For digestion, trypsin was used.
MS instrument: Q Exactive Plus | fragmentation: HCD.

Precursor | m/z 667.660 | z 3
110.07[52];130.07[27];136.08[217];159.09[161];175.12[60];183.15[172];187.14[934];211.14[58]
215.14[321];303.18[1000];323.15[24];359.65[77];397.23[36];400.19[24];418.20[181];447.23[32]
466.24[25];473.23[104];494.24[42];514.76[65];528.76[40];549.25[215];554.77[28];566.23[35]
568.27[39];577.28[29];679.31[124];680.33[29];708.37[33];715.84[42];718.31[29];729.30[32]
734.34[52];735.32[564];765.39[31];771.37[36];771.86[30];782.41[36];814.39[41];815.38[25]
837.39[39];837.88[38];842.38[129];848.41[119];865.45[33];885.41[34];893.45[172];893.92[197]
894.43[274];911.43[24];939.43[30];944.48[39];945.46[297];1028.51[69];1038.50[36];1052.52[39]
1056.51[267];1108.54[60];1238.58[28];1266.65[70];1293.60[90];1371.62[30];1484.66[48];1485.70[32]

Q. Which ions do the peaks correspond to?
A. 175.12 (y1); 303.18 (y2); 418.20 (y3); 549.25 (y4); 735.32 (y5); 848.41 (y6); 945.46 (y7); 473.23 (y7(2+)); 1108.54 (y8); 1293.60 (y10); 715.84 (y11(2+)); 837.39 (y13(2+)); 893.92 (y14(2+)); 215.14 (b2); 708.37 (b6); 765.39 (b7); 893.45 (b8); 1056.51 (b9); 528.76 (b9(2+)); 577.28 (b10(2+)); 1266.65 (b11); 400.19 (y3-18); 359.65 (y5-17(2+)); 885.41 (y14-17(2+)); 1038.50 (b9-18); 568.27 (b10-18(2+)); 187.14 (a2); 1028.51 (a9); 183.15 (int(PI-28)); 211.14 (int(PI)); 323.15 (int(QHG)); 397.23 (int(PIW)); 494.24 (int(LDQH)); 110.07 (imm(H)); 136.08 (imm(Y)); 159.09 (imm(W))

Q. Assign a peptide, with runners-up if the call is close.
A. TLLDQHGQYPIWMN[Deamidated]QR (secure, 98%)

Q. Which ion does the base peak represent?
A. The signal at m/z 303.18 is annotated y2: the last 2 residues (QR), charge 1+.

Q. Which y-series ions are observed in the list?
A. y1, y2, y3, y4, y5, y6, y7, y8, y10, y11, y13 and y14.

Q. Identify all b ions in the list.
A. b2, b6, b7, b8, b9, b10 and b11.

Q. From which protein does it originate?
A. Protein LLP homolog (LLPH, Q9BRT6), residues 85 to 100.